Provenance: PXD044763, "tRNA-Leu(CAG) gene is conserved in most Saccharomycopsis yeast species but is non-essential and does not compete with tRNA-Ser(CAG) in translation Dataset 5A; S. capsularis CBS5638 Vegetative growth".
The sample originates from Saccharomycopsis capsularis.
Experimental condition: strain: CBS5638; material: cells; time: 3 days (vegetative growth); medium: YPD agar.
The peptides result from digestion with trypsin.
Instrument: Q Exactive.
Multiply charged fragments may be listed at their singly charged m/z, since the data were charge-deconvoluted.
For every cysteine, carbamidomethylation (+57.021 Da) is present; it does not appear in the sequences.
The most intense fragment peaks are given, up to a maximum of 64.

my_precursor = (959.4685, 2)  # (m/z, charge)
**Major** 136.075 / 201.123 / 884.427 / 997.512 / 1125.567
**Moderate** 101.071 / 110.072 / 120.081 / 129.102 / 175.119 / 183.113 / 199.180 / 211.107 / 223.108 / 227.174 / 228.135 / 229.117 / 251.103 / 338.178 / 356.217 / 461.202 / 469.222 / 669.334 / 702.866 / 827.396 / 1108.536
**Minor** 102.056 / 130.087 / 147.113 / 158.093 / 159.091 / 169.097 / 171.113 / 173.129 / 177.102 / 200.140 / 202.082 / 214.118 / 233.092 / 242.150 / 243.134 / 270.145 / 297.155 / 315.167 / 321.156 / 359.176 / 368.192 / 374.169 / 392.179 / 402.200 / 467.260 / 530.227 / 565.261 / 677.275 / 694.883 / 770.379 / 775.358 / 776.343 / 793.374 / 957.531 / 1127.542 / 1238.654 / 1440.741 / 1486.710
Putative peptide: unassigned